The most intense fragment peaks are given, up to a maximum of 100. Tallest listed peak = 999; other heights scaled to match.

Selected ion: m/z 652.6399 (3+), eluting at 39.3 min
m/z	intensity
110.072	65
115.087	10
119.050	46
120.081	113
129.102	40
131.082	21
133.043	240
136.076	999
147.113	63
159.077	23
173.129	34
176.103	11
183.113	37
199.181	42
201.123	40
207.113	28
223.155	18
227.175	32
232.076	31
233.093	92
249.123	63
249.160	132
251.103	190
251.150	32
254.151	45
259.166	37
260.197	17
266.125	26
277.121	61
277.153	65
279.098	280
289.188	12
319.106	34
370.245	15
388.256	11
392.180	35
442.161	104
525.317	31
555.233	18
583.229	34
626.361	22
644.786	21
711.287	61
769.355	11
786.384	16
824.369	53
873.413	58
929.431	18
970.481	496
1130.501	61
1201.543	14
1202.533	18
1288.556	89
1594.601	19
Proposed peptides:
  YDYIISAC[Carbamidomethyl]PSC[Carbamidomethyl]THQLK: 99%
Mods: carbamidomethylation on C8 and carbamidomethylation on C11
Elemental formula: C85H130N22O27S2
Monoisotopic mass: 1954.8917 Da
Mass error: +3.1 ppm
Cleavages seen: 13 of 15
Order not fixed by the main ion series: Y1-D2
Fragment matches:
136.076: immonium Y
970.481: y8
279.098: b2
133.043: immonium C(cam)
251.103: a2
249.160: int. YI-CO
442.161: b3
1288.556: y11
110.072: immonium H
277.153: int. YI
147.113: y1
711.287: int. PSC[Carbamidomethyl]THQ
1130.501: y9
873.413: y7
199.181: int. II-CO
129.102: y1-H2O
201.123: int. IS
183.113: int. IS-H2O
392.180: int. DYI
583.229: int. PSC[Carbamidomethyl]TH
173.129: int. IS-CO
319.106: int. SAC[Carbamidomethyl]
227.175: int. II
525.317: y4
232.076: int. AC[Carbamidomethyl]
266.125: int. HQ
159.077: int. SA
626.361: y5
644.786: y11^2
131.082: int. SA-CO
260.197: y2
786.384: y6
370.245: y3-H2O
1201.543: y10
388.256: y3
769.355: y6-NH3

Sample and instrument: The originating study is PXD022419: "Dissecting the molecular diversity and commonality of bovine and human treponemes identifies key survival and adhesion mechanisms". Experimental condition: organism: Treponema pedis; material: cell pellet. Proteolysis was carried out with trypsin. The experiment used Q Exactive as its mass spectrometer.